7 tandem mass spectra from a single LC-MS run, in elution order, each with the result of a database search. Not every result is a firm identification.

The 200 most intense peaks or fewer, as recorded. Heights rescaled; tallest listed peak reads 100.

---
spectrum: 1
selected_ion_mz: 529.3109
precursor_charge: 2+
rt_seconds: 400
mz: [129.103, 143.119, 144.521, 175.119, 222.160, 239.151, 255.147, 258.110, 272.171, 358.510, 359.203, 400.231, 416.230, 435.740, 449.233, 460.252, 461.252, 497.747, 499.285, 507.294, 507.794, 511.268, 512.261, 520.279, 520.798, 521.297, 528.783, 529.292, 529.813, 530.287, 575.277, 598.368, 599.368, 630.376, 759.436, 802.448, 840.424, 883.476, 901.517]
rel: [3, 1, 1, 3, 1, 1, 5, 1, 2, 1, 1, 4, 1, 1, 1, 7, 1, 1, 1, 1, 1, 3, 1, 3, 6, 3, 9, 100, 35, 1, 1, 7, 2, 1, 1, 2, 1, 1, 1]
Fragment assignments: 175.119 y1, 239.151 b2-NH3, 359.203 y3, 460.252 y4, 461.252 y4 M+1, 520.798 p-NH3(2+), 521.297 p-NH3(2+) M+1, 575.277 y5, 598.368 b5, 599.368 b5 M+1, 802.448 y7
Best candidate: VRVKDTPSR (90%)

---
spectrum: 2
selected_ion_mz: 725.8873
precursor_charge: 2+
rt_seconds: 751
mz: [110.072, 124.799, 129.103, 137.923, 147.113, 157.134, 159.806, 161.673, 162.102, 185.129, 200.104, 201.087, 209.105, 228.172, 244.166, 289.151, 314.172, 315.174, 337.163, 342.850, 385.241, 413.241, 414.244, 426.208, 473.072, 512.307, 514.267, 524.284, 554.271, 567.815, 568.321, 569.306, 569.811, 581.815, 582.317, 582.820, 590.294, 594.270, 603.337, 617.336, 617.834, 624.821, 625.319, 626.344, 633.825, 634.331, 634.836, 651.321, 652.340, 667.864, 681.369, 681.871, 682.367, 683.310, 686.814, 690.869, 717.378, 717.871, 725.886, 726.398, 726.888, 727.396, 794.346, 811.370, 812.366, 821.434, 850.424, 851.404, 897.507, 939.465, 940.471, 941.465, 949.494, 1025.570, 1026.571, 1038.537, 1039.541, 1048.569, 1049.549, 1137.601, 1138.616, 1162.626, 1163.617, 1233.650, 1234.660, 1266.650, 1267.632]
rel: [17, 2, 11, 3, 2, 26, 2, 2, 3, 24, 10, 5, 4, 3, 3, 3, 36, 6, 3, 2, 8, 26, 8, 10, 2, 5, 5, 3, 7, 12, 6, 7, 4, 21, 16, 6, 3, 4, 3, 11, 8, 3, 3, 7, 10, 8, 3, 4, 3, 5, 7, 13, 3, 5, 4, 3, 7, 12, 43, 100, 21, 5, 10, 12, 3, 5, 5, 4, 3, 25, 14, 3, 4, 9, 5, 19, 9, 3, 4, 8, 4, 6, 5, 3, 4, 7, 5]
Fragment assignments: no assignments
Best candidate: no reliable match

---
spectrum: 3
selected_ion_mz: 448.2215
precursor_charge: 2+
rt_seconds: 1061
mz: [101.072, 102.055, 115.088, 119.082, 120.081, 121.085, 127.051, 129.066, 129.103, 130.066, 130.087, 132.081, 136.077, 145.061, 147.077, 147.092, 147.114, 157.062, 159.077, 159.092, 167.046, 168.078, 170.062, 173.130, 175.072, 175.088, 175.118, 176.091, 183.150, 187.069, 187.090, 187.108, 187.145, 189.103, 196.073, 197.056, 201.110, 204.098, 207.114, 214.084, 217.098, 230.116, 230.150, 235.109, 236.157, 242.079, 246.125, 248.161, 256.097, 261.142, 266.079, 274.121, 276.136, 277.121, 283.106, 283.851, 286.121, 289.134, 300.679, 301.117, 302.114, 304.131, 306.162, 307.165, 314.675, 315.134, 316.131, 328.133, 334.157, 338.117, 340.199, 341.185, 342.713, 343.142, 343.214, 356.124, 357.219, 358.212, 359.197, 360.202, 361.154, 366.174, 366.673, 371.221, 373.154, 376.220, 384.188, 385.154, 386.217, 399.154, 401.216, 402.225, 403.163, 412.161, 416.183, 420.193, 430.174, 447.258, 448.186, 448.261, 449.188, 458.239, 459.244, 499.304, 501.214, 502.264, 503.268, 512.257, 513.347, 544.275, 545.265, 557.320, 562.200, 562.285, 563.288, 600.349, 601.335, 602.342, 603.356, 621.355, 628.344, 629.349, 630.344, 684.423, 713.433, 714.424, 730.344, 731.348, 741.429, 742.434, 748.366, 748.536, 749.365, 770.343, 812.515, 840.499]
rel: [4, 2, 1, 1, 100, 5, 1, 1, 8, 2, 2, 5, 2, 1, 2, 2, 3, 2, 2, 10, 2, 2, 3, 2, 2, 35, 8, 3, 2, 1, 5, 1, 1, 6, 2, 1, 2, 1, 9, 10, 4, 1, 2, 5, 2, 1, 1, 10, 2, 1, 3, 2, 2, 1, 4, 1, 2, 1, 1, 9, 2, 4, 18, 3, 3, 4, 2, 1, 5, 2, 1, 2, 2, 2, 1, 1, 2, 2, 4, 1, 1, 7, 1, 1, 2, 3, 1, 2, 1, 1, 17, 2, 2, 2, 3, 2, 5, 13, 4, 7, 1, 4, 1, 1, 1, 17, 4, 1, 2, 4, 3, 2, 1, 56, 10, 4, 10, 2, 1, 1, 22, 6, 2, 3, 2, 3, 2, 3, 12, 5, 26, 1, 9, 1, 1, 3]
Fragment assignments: 101.072 Imm-Q, 120.081 Imm-F, 121.085 Imm-F M+1, 129.103 y1-H2O, 130.087 y1-NH3, 147.114 y1, 159.092 Imm-W, 230.150 y2-H2O, 248.161 y2, 274.121 int. WD-CO, 302.114 int. WD, 306.162 a2, 307.165 a2 M+1, 315.134 int. DAQ, 334.157 b2, 358.212 y3-H2O, 359.197 y3-NH3, 360.202 y3-NH3 M+1, 366.174 y6-NH3(2+), 366.673 y6-NH3(2+) M+1, 373.154 int. WDA, 376.220 y3, 416.183 int. DAQT, 501.214 int. WDAQ, 544.275 y5-H2O, 562.285 y5, 563.288 y5 M+1, 748.366 y6, 749.365 y6 M+1
Best candidate: FWDAQTK (75%); alternatively other (25%)
Apparently also in the isolation window: TQRLEIVTPER (3+), giving 175.118 y1, 230.116 b2, 386.217 b3, 401.216 y3, 499.304 b4, 502.264 y4, 601.335 y5, 628.344 b5, 741.429 b6, 840.499 b7

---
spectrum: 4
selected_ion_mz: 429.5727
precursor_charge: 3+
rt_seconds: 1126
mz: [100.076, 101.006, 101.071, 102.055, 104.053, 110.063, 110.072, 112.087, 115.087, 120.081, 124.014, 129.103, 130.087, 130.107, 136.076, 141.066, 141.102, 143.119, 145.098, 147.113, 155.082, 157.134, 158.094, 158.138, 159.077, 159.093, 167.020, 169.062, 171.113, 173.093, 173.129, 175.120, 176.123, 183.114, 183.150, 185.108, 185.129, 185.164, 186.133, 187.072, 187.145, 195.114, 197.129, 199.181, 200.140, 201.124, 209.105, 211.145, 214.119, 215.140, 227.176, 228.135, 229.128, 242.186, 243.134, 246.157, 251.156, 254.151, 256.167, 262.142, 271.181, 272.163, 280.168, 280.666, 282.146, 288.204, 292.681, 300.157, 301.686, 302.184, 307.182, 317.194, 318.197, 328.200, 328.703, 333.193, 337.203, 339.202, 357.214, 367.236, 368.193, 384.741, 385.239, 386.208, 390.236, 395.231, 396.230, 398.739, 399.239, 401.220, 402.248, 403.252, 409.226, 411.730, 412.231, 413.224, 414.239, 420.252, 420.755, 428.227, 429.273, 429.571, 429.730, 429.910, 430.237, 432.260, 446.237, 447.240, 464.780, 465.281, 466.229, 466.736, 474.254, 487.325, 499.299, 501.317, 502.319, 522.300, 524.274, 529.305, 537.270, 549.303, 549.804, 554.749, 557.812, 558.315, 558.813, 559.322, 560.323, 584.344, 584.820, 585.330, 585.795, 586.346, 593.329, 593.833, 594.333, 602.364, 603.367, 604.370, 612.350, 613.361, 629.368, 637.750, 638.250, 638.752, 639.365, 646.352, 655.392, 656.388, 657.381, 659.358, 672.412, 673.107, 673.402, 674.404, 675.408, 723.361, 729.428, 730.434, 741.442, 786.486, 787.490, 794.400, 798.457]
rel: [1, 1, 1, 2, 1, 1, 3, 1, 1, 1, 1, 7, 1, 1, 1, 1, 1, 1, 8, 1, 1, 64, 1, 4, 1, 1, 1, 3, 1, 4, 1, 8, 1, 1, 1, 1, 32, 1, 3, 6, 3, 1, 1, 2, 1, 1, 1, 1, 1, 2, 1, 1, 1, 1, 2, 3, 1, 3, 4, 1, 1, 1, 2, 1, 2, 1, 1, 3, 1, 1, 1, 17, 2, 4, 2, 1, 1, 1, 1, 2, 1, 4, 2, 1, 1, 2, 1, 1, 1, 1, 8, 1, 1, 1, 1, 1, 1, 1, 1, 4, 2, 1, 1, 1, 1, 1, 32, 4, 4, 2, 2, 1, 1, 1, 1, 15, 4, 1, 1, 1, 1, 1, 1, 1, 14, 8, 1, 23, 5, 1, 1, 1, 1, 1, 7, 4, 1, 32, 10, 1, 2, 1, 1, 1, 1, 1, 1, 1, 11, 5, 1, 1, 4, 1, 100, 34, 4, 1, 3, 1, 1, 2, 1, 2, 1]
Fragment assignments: 102.055 Imm-E, 110.072 Imm-H, 112.087 Imm-R-NH3, 120.081 Imm-F, 145.098 a2, 155.082 b2-H2O, 158.094 y1-NH3, 173.093 b2, 175.120 y1, 176.123 y1 M+1, 429.571 p(3+), 464.780 y7(2+), 465.281 y7(2+) M+1, 522.300 y4, 529.305 y8(2+), 549.303 y9-NH3(2+), 549.804 y9-NH3(2+) M+1, 557.812 y9(2+), 558.315 y9(2+) M+1, 558.813 y9(2+) M+2, 584.820 y10-NH3(2+), 593.329 y10(2+), 593.833 y10(2+) M+1, 594.333 y10(2+) M+2, 659.358 y5
Best candidate: TAGEIRHLFSR (65%); alternatively other (35%)
Apparently also in the isolation window: EGLLEAAR (2+), giving 187.072 b2, 246.157 y2, 300.157 b3, 317.194 y3, 446.237 y4, 559.322 y5, 729.428 y7

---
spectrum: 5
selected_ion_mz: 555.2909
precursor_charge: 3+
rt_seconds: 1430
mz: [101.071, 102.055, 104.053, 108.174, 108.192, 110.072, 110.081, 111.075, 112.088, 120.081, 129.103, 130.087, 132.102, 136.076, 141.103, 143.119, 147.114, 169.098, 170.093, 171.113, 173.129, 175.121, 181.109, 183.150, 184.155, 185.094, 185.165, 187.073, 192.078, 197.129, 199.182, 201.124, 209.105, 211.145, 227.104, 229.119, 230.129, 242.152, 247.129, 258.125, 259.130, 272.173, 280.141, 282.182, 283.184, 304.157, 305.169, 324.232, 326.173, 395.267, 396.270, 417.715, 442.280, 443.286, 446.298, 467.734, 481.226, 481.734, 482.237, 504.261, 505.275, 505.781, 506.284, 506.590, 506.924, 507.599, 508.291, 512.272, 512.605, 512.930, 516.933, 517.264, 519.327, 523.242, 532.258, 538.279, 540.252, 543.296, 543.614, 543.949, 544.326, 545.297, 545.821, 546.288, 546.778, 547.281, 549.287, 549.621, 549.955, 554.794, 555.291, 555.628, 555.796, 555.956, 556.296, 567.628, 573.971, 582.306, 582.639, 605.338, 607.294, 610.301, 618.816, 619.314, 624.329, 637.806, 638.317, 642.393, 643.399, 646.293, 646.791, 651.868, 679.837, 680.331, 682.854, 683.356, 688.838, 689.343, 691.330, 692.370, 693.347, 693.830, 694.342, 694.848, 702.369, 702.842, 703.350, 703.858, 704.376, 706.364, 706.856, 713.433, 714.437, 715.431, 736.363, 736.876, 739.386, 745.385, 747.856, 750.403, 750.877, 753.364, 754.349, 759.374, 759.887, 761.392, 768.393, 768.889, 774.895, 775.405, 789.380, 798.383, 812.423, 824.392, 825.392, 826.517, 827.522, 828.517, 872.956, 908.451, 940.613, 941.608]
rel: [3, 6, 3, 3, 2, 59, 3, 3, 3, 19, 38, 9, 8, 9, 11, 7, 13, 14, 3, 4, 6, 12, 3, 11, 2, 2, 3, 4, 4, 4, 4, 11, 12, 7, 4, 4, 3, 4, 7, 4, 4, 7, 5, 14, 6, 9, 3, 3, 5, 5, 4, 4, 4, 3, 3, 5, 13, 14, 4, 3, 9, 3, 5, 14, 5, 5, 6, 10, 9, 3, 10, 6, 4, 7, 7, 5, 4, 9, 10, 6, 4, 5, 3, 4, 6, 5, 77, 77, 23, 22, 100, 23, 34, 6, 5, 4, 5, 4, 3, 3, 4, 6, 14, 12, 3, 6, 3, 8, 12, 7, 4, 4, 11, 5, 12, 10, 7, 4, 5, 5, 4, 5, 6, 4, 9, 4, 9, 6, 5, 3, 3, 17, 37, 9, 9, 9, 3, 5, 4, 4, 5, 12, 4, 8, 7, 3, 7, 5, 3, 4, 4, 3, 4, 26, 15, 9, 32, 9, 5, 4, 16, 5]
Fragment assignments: no assignments
Best candidate: not identified
A peptide near this m/z would explain some peaks: APIIAVTPVAR (2+), giving 169.098 b2, 175.121 y1, 282.182 b3, 395.267 b4, 442.280 y4, 642.393 y6, 713.433 y7, 826.517 y8

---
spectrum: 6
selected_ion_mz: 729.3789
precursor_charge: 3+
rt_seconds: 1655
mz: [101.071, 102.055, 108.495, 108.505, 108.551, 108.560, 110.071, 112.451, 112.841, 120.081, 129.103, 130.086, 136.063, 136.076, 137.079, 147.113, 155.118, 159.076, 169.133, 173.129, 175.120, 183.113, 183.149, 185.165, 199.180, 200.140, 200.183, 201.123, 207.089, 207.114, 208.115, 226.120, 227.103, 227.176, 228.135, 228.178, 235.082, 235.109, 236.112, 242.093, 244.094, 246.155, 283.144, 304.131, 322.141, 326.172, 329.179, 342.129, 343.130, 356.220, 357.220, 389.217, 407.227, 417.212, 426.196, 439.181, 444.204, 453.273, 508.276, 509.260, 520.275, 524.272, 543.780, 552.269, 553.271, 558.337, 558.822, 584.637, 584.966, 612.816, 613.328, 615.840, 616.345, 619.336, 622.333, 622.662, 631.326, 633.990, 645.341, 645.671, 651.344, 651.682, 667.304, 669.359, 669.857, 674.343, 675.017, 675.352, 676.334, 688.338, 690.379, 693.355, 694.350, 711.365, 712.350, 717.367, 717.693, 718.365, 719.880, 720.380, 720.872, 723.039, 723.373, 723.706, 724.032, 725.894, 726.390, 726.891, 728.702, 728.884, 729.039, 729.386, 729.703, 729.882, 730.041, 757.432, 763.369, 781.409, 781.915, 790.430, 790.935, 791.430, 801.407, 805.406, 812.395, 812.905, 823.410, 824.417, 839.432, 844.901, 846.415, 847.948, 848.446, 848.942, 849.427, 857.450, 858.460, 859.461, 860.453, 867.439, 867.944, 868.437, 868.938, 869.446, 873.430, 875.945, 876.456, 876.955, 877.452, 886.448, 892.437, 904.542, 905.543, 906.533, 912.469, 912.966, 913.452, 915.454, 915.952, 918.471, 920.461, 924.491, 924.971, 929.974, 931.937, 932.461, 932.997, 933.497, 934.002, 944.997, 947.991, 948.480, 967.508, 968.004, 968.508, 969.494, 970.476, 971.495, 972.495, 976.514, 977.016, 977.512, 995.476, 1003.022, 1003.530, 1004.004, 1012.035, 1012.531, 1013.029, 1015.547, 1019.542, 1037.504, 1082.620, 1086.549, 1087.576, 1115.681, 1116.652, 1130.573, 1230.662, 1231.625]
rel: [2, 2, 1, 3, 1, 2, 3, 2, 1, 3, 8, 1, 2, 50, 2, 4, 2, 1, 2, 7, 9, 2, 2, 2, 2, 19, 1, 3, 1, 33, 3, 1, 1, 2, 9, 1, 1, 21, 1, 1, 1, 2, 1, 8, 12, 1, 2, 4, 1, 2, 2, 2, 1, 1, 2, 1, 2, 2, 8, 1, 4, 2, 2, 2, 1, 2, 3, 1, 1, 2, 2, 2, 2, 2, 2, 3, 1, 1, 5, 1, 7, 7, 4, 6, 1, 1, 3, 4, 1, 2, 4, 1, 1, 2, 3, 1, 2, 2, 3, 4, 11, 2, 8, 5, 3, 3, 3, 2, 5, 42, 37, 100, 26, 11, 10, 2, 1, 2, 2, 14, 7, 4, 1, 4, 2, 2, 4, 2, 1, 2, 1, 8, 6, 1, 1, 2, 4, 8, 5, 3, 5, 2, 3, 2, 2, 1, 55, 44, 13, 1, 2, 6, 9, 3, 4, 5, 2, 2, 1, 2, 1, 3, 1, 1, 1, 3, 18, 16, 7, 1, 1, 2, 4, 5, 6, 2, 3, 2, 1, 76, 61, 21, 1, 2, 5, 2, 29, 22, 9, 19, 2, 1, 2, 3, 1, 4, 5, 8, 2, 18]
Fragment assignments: no assignments
Best candidate: unidentified
A peptide near this m/z would explain some peaks: NITDPLDAVGNTTK (2+), giving 147.113 y1, 228.135 b2, 329.179 b3, 520.275 y5, 690.379 y7, 805.406 y8, 1015.547 y10, 1130.573 y11

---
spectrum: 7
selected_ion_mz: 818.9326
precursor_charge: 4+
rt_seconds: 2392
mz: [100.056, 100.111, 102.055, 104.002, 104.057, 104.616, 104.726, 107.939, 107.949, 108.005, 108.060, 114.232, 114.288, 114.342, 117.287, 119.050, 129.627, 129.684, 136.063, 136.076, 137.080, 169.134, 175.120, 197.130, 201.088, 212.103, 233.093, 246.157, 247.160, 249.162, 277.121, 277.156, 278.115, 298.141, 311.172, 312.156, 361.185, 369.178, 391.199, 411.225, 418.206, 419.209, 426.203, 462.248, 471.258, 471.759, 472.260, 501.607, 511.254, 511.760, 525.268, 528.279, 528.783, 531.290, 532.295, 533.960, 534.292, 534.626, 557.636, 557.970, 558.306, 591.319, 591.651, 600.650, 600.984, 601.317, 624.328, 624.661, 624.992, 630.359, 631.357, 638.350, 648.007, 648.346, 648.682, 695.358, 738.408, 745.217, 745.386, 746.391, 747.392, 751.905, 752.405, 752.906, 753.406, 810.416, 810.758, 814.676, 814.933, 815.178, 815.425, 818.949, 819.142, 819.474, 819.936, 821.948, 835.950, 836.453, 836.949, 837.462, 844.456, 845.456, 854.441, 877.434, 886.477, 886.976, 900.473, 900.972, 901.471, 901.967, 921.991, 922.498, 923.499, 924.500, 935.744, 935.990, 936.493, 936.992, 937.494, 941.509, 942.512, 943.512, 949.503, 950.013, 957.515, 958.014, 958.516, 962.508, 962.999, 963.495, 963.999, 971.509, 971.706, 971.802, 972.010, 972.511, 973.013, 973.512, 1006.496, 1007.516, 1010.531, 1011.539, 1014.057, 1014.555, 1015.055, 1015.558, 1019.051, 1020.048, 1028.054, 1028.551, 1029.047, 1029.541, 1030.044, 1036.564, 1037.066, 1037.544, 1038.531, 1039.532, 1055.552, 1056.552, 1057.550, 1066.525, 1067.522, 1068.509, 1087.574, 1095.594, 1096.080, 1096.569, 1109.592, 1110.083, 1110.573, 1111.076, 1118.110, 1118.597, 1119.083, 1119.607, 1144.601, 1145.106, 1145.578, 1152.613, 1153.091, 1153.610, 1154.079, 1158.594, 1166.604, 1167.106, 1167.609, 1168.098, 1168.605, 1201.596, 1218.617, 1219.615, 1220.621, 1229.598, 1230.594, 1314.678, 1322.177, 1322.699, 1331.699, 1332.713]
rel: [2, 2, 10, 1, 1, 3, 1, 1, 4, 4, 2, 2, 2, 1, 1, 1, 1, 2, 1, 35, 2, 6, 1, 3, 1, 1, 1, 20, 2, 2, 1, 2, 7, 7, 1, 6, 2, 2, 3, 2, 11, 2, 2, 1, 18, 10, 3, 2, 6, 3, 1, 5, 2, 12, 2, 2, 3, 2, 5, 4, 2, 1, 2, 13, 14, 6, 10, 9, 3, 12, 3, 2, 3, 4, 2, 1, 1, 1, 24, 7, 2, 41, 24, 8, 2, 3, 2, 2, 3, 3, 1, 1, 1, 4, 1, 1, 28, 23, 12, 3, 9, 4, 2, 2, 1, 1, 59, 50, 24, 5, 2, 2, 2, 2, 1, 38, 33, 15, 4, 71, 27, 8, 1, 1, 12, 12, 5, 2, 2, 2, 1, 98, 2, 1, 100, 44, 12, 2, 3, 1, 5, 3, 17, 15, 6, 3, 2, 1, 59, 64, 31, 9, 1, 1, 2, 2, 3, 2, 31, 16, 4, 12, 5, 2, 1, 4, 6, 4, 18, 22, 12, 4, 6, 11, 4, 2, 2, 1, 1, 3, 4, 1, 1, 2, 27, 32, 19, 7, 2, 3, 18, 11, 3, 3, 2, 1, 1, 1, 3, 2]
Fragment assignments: 102.055 Imm-E, 136.076 Imm-Y, 137.080 Imm-Y M+1, 169.134 int. PV-CO, 175.120 y1, 197.130 int. PV, 201.088 int. AE, 212.103 int. NP, 246.157 y2, 247.160 y2 M+1, 249.162 int. LY-CO, 277.156 int. LY, 278.115 int. YN, 298.141 int. PAE, 311.172 int. NPV, 312.156 int. PVD, 361.185 y3, 369.178 int. PAEA, 391.199 int. LYN, 411.225 int. LPAE, 418.206 y4, 419.209 y4 M+1, 426.203 int. NPVD, 462.248 y9-H2O(2+), 471.258 y9(2+), 471.759 y9(2+) M+1, 472.260 y9(2+) M+2, 501.607 b13(3+), 528.279 y10(2+), 528.783 y10(2+) M+1, 531.290 y5, 532.295 y5 M+1, 533.960 b14(3+), 534.292 b14(3+) M+1, 534.626 b14(3+) M+2, 557.636 b15(3+), 557.970 b15(3+) M+1, 558.306 b15(3+) M+2, 600.650 b16(3+), 600.984 b16(3+) M+1, 601.317 b16(3+) M+2, 624.328 b17(3+), 624.661 b17(3+) M+1, 624.992 b17(3+) M+2, 630.359 y6, 631.357 y6 M+1, 648.007 b18(3+), 648.346 b18(3+) M+1, 648.682 b18(3+) M+2, 695.358 b12(2+), 745.386 y7, 746.391 y7 M+1, 747.392 y7 M+2, 751.905 b13(2+), 752.405 b13(2+) M+1, 752.906 b13(2+) M+2, 753.406 b13(2+) M+3, 810.416 b22(3+), 810.758 b22(3+) M+1, 814.676 p-NH3(4+), 814.933 p-NH3(4+) M+1, 815.178 p-NH3(4+) M+2, 815.425 p-NH3(4+) M+3, 835.950 b15(2+), 836.453 b15(2+) M+1, 836.949 b15(2+) M+2, 844.456 y8, 845.456 y8 M+1, 877.434 y17-NH3(2+), 900.473 b16(2+), 900.972 b16(2+) M+1, 901.471 b16(2+) M+2, 901.967 b16(2+) M+3, 923.499 y9-H2O, 924.500 y9-H2O M+1, 935.990 b17(2+), 936.493 b17(2+) M+1, 936.992 b17(2+) M+2, 937.494 b17(2+) M+3, 941.509 y9, 942.512 y9 M+1, 943.512 y9 M+2, 962.508 b18-H2O(2+), 962.999 b18-NH3(2+), 963.495 b18-NH3(2+) M+1, 963.999 b18-NH3(2+) M+2, 971.509 b18(2+), 972.010 b18(2+) M+1, 972.511 b18(2+) M+2, 973.013 b18(2+) M+3, 1006.496 b8, 1019.051 b19-H2O(2+), 1028.054 b19(2+), 1028.551 b19(2+) M+1, 1029.047 b19(2+) M+2, 1029.541 b19(2+) M+3, 1037.544 y10-H2O, 1038.531 y10-NH3, 1039.532 y10-NH3 M+1, 1055.552 y10, 1056.552 y10 M+1, 1057.550 y10 M+2, 1109.592 b20(2+), 1166.604 b21(2+), 1167.106 b21(2+) M+1, 1167.609 b21(2+) M+2, 1201.596 y11-NH3, 1218.617 y11, 1219.615 y11 M+1, 1220.621 y11 M+2, 1314.678 b11-H2O, 1322.177 b24(2+), 1331.699 y12, 1332.713 y12 M+1
Best candidate: (ac)-FTKETIEDLRGGLPAEAALYNPVDVLGDAR (70%); alternatively FTK(ac)ETIEDLRGGLPAEAALYNPVDVLGDAR (25%)

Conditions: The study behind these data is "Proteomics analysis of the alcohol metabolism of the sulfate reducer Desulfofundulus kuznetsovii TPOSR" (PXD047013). The analysed material came from Desulfofundulus sp. TPOSR. Recorded for this sample: strain: TPOSR (DSM 110707); genome: GCF_011393055.1; material: cells; treatment: lactate (20 mM) as electron donor; time: mid-exponential phase. Protein cleavage by trypsin. Acquisition details: instrument Orbitrap Exploris 480, fragmentation HCD.